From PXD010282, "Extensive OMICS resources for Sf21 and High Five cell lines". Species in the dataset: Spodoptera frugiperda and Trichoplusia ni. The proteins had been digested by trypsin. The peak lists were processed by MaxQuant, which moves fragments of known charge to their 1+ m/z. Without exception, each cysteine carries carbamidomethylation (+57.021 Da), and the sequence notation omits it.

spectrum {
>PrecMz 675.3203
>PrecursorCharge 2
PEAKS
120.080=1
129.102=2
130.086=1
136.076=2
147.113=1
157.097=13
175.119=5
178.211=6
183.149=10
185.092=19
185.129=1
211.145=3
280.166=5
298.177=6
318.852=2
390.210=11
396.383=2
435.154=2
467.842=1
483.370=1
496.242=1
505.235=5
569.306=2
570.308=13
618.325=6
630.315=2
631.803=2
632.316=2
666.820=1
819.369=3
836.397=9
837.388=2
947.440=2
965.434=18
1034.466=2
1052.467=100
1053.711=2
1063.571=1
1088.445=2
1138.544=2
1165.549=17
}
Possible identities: {"SPISEW[Dioxidation]LDSQR": "90%"}
Mods: dioxidation on W6; Elemental formula: C57H88N16O22; Precursor error: +0.1 ppm; Explained intensity: 81%; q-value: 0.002; Species: Trichoplusia ni
Ion assignments:
157.097	a2
175.119	y1
183.149	int(PI-CO)
185.092	b2
211.145	int(PI)
280.166	b3-H2O
298.177	b3
390.210	y3
435.154	int(SEW[Dioxidation])
496.242	b5-H2O
505.235	y4
618.325	y5
631.803	y10^2+
819.369	y6-NH3
836.397	y6
965.434	y7
1052.467	y8
1165.549	y9